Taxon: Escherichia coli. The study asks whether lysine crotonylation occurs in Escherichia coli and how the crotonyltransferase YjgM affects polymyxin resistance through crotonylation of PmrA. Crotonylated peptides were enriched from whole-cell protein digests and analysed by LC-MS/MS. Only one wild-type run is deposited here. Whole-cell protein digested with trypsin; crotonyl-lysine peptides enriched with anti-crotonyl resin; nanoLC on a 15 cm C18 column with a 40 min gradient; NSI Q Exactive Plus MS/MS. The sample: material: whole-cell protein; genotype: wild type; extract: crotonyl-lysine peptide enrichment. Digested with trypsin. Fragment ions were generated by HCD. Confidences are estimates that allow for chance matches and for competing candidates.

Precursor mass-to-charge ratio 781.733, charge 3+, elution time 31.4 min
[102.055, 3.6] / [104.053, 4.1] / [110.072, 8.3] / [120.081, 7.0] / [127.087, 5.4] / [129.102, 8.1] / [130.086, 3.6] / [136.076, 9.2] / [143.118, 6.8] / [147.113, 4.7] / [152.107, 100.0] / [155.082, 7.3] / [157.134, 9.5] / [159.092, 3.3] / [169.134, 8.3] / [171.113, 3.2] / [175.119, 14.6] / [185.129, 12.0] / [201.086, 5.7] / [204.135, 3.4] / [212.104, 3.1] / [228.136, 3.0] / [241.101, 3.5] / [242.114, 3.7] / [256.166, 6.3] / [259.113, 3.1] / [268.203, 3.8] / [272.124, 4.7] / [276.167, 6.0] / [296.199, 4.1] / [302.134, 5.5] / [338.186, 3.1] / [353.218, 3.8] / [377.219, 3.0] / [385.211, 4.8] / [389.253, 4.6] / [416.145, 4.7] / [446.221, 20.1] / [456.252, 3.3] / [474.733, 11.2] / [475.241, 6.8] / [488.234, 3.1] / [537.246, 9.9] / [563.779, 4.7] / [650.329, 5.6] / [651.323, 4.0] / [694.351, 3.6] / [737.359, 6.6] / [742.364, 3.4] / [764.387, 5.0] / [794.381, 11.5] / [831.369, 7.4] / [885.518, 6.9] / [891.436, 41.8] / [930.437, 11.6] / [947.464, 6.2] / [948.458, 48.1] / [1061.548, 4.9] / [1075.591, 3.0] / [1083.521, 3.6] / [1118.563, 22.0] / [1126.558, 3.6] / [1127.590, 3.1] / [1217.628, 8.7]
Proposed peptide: ALAEAGC(+57.02)SAVK(+68.03)VGIGPGSIC(+57.02)TTR, probability 0.99
Formula: C98H167N29O33S2
Theoretical neutral mass: 2342.1723 Da
Matched intensity: 58%
Cleavages seen: 16 of 22
Source protein: Inosine-5'-monophosphate dehydrogenase (guaB, P0ADG8)
Measured neutral mass: 2342.177 Da
Peak identities:
immonium E	102.055
int(GP-CO)	127.087
int(AV-CO)	143.118
int(GP)	155.082
a2	157.134
int(AV)	171.113
y1	175.119
b2	185.129
int(AE)	201.086
int(GPG)	212.104
int(GIG)	228.136
int(PGS)	242.114
b3	256.166
int(VK(+68.03)-CO)	268.203
int(AEA)	272.124
y2	276.167
int(VK(+68.03))	296.199
int(K(+68.03)VG)	353.218
b4	385.211
y8++	446.221
y9++	474.733
y4	537.246
b11++	563.779
y5	650.329
y6	737.359
y7	794.381
b9	831.369
y8	891.436
b10	930.437
y9	948.458
y10	1061.548
y11	1118.563
b11	1126.558
y12	1217.628